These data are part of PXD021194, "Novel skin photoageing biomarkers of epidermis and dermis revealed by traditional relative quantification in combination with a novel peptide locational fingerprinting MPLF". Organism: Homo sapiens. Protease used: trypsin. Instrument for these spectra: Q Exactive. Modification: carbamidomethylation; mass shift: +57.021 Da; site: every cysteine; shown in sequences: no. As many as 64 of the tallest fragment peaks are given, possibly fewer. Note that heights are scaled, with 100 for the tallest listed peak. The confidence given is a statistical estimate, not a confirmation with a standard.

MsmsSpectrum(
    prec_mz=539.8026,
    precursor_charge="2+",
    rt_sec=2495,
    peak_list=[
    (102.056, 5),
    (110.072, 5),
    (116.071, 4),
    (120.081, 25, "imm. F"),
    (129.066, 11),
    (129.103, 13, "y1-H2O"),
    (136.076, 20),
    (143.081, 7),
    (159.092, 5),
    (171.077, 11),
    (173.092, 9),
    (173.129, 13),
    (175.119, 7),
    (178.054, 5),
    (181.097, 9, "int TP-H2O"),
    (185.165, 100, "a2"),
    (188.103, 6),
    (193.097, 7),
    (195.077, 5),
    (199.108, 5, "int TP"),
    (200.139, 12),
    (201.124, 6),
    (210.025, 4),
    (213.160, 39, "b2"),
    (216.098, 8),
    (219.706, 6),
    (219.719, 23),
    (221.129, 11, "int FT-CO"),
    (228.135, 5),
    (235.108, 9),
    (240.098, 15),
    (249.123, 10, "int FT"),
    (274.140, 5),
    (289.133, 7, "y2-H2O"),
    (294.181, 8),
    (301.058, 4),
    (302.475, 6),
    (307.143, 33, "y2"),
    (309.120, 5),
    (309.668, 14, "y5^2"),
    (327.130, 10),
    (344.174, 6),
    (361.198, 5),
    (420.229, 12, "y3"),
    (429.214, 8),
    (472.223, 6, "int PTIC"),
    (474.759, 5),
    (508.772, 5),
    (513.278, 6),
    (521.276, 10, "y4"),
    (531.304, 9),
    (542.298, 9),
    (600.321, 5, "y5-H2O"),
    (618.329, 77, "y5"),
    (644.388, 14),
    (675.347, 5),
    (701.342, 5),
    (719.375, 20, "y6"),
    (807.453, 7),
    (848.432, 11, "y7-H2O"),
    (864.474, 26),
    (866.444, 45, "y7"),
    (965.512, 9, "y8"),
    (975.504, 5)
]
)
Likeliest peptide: IVFTPTICK [0.99]
Modified residues: only the fixed ones
Molecular formula: C50H83N11O13S
Calculated mass: 1077.5893 Da
Error: +1.3 ppm
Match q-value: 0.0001